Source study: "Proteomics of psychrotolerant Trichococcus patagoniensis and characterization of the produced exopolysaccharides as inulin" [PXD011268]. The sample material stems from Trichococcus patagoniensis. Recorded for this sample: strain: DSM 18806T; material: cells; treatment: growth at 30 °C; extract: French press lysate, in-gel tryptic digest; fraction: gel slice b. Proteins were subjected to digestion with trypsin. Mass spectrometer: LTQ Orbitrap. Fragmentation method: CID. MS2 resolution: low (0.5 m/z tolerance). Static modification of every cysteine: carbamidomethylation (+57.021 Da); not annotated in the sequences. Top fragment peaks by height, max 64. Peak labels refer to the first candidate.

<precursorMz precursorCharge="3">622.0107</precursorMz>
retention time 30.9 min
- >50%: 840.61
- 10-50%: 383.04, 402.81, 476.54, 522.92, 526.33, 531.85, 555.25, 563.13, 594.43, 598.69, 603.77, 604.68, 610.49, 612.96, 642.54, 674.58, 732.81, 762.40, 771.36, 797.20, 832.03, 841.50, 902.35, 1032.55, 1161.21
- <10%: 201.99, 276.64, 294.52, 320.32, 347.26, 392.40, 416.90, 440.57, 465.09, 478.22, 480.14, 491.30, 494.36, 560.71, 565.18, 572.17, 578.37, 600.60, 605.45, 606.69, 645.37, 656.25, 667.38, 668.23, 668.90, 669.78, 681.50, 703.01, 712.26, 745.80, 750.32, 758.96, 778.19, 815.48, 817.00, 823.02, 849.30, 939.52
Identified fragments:
347.26 y3
476.54 y4
416.90 y7^2
732.81 y12^2
797.20 y13^2
531.85 y13^3
840.61 y14^2
598.69 y15^3
642.54 b6
1032.55 b9
815.48 y7-NH3
Peptide candidates:
  ALSEKINFEEVKELSK | 99%
Modified residues: none
Molecular formula: C83H138N20O28
Share of listed intensity explained: 31%
Bonds covered: 8 of 15
From protein: Phospho-2-dehydro-3-deoxyheptonate aldolase (C8U37_11281, A0A2T5IJ43)
Position in protein: 5-20
Measured neutral mass: 1863.010 Da